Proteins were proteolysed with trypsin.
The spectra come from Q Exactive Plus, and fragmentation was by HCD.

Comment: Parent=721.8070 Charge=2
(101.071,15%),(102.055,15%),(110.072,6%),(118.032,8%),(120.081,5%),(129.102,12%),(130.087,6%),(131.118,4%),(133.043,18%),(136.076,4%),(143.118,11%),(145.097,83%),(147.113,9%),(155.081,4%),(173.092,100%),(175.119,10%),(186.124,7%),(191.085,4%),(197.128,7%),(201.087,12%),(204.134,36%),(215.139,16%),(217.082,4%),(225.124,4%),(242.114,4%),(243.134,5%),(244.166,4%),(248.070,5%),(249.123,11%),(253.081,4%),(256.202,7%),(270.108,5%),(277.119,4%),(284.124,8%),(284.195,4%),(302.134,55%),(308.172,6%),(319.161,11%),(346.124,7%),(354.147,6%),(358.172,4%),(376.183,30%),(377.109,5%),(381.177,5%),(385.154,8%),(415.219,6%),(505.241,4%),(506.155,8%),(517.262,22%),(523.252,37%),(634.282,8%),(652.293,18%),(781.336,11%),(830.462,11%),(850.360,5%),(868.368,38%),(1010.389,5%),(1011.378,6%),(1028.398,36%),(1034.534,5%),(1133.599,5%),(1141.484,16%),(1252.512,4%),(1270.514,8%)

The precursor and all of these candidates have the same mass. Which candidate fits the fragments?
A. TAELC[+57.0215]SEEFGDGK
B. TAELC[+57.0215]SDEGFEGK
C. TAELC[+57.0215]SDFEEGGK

Candidate A.

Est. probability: 99%
Ion assignments:
  102.055 E immonium
  120.081 F immonium
  129.102 y1-H2O
  130.087 y1-NH3
  133.043 C(cam) immonium
  145.097 a2
  147.113 y1
  155.081 b2-H2O
  173.092 b2
  186.124 y2-H2O
  201.087 AE internal
  204.134 y2
  215.139 EL-CO internal
  217.082 SE internal
  225.124 EL-H2O internal
  243.134 EL internal
  248.070 C[+57.0215]S internal
  249.123 EF-CO internal
  277.119 EF internal
  284.124 b3-H2O
  302.134 b3
  319.161 y3
  346.124 SEE internal
  358.172 y4-H2O
  376.183 y4
  377.109 C[+57.0215]SE internal
  415.219 b4
  505.241 y5-H2O
  506.155 C[+57.0215]SEE internal
  523.252 y5
  634.282 y6-H2O
  652.293 y6
  781.336 y7
  850.360 y8-H2O
  868.368 y8
  1010.389 y9-H2O
  1011.378 y9-NH3
  1028.398 y9
  1141.484 y10
  1252.512 y11-H2O